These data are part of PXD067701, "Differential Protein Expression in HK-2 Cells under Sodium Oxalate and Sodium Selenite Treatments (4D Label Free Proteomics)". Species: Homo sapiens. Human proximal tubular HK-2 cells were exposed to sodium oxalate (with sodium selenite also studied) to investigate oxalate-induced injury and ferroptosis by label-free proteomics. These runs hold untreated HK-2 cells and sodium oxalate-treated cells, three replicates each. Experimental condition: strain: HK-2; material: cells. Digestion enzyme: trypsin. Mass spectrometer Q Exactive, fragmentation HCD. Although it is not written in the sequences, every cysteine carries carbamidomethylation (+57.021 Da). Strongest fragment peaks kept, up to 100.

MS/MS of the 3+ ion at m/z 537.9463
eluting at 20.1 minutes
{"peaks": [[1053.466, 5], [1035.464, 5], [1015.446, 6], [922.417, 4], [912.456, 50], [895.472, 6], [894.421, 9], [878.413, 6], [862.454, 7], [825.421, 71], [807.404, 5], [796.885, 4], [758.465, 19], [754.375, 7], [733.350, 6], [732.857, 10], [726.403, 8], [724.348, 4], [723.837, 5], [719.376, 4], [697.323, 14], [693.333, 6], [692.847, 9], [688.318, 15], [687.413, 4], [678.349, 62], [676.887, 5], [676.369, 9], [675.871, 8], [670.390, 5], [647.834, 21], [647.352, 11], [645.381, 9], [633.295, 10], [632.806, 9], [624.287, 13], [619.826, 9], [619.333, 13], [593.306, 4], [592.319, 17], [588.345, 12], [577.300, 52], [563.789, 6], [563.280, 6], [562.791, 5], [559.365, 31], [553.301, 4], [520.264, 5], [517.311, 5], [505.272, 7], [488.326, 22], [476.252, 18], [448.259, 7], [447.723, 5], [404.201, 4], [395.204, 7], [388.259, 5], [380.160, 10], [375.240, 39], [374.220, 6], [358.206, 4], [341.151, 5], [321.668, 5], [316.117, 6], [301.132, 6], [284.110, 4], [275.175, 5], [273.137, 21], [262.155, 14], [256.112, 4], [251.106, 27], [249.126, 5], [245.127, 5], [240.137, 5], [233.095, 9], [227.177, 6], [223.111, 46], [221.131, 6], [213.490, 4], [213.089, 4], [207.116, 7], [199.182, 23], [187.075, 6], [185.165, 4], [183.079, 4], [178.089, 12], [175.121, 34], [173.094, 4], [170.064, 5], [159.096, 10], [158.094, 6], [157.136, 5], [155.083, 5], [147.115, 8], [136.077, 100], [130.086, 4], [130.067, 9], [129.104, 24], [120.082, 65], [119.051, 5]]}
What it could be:
#1 NWQGSGSHGLTIAQR	75%
Precursor neutral mass: 1610.817 Da
Explained peaks: 158.094 [y1-NH3]; 159.096 [Imm-W]; 175.121 [y1]; 273.137 [a2]; 284.110 [b2-NH3]; 301.132 [b2]; 374.220 [y3]; 448.259 [y8^2+]; 588.345 [y5]; 592.319 [y12^2+]; 647.352 [y13-H2O^2+]; 647.834 [y13-NH3^2+]; 758.465 [y7]